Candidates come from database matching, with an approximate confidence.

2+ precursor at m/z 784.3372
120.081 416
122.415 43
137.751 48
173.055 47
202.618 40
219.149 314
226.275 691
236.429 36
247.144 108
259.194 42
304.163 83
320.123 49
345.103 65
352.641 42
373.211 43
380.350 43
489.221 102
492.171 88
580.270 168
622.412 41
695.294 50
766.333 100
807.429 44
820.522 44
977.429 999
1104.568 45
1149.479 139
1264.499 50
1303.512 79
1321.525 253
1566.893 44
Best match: VFGDGDPNADFEER, probability 99%
Mods: none
Monoisotopic mass: 1566.6587 Da
Taxon: Chlamydomonas reinhardtii
Cleavage: one end was not made by the enzyme
Stretches of unproven order: V1-F2, G5-D6, P7-N8, F11-E12, E13-R14
Identified fragments: [(580.270, "y(4)"), (695.294, "y(5)"), (766.333, "y(6)"), (977.429, "y(8)"), (489.221, "y(8)²⁺"), (1149.479, "y(10)"), (1321.525, "y(12)"), (247.144, "b(2)"), (304.163, "b(3)"), (1264.499, "b(12)"), (1303.512, "y(12)-H2O"), (219.149, "a(2)"), (173.055, "internal GD"), (320.123, "internal FGD"), (345.103, "internal GDGD"), (120.081, "imm(F)")]

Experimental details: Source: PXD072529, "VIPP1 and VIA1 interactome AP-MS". Species listed for the study: Synechocystis sp. PCC 6803 and Chlamydomonas reinhardtii. Sample conditions: extract: co-immunoprecipitation eluate, in-gel trypsin digest. Proteins were cut into peptides with trypsin. Note that fragmentation was by HCD.